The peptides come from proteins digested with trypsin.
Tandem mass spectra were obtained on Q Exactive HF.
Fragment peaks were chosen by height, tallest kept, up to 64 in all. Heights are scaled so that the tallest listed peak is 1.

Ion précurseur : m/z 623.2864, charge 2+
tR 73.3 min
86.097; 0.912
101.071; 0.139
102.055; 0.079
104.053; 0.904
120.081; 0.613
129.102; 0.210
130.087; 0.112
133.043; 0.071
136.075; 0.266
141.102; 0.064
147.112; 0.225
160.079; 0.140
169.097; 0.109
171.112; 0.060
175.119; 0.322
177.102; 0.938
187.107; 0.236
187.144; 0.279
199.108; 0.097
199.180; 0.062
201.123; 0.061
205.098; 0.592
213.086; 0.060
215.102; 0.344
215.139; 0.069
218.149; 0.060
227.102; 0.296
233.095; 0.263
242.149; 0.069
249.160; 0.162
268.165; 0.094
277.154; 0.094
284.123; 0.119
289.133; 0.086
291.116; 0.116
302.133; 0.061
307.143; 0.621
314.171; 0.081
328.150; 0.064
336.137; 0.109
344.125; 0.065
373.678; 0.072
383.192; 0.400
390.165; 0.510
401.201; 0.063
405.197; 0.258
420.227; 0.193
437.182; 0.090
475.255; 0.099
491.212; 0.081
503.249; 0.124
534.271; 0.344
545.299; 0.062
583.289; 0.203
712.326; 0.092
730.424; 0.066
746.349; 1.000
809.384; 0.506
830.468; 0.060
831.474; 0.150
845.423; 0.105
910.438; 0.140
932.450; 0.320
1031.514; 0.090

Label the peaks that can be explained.
| m/z | ion |
|---|---|
| 147.112 | y(1) +K |
| 307.143 | y(2) +C(cam) |
| 420.227 | y(3) +I |
| 583.289 | y(4) +Y |
| 712.326 | y(5) +E |
| 809.384 | y(6) +P |
| 405.197 | y(6) 2+ |
| 910.438 | y(7) +T |
| 205.098 | b(2) +GF |
| 336.137 | b(3) +M |
| 437.182 | b(4) +T |
| 129.102 | y(1)-H2O |
| 130.087 | y(1)-NH3 |
| 289.133 | y(2)-H2O |
| 177.102 | a(2) |
| 171.112 | internal-TP-CO |
| 199.108 | internal-TP |
| 227.102 | internal-PE |
| 233.095 | internal-MT |
| 249.160 | internal-YI-CO |
| 277.154 | internal-YI |
| 328.150 | internal-TPE |
| 390.165 | internal-PEY |
| 491.212 | internal-TPEY |
| 503.249 | internal-PEYI |
| 86.097 | immonium L/I |
| 102.055 | immonium E |
| 104.053 | immonium M |
| 120.081 | immonium F |
| 133.043 | immonium C(cam) |
| 136.075 | immonium Y |

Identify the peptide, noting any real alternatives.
{"GFMTPEYIC(cam)K": "99%"}

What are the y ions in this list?
y1, y2, y3, y4, y5, y6 and y7.

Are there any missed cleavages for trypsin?
Zero missed sites.

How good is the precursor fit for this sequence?
m/z calculated: 623.2858. Resulting error: +1.0 ppm.

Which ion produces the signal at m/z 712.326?
The peak at m/z 712.326 comes from y(5), that is, the last 5 residues (EYICK), charge 1+.